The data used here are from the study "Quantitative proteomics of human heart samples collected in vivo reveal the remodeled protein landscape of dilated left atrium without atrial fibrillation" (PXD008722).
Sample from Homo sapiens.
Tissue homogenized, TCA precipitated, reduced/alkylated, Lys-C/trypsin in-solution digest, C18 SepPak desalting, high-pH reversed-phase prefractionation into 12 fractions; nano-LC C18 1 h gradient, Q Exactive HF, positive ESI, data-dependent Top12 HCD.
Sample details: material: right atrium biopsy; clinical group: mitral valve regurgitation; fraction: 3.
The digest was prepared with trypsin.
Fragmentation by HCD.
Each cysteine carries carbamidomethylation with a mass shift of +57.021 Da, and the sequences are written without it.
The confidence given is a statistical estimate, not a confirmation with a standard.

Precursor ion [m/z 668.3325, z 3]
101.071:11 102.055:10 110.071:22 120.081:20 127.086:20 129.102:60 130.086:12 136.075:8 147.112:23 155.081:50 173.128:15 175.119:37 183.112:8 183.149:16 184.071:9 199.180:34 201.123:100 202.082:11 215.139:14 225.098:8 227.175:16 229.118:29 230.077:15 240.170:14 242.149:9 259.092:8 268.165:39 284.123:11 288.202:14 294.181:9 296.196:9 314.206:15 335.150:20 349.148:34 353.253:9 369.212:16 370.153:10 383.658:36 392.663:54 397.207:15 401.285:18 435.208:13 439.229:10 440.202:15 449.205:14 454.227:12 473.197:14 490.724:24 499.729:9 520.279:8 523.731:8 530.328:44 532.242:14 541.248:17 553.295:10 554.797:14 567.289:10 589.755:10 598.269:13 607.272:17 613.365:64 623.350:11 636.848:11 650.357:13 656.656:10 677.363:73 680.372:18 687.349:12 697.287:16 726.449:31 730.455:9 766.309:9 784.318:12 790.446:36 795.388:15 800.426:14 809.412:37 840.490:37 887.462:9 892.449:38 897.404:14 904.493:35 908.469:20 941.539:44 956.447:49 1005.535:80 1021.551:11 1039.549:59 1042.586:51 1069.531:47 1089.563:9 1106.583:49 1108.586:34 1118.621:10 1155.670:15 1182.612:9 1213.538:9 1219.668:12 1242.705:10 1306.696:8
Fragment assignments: y(1) (175.12), y(2) (288.20), y(3) (401.29), y(4) (530.33), y(5) (677.36), y(6) (790.45), y(7) (904.49), y(8) (1005.54), y(9) (1106.58), y(10) (1219.67), y(11) (1306.70), y(15) 2+ (887.46), b(2) (230.08), b(4) (473.20), b(6) (697.29), b(6) 2+ (349.15), b(7) (784.32), b(7) 2+ (392.66), b(8) (897.40), b(8) 2+ (449.21), b(9) 2+ (499.73), b(11) (1213.54), b(11) 2+ (607.27), y(5)-CH4SO (613.37), y(6)-CH4SO (726.45), y(7)-CH4SO (840.49), y(8)-CH4SO (941.54), y(9)-CH4SO (1042.59), y(9)-NH3 (1089.56), y(10)-CH4SO (1155.67), y(11)-CH4SO (1242.71), b(7)-H2O (766.31), b(7)-H2O 2+ (383.66), b(8)-H2O 2+ (440.20), b(9)-H2O 2+ (490.72), b(10)-H2O 2+ (541.25), b(11)-H2O 2+ (598.27), a(2) (202.08), internal HSLT (439.23), immonium E (102.06), immonium H (110.07)
Candidate: NN(+0.98)KDSHSLTTNIM(+15.99)EILR - 75%; alternatively N(+0.98)NKDSHSLTTNIM(+15.99)EILR - 20%
From protein: Fibrinogen alpha chain (FGA, P02671)
Taxon: Homo sapiens
Precursor neutral mass: 2001.976 Da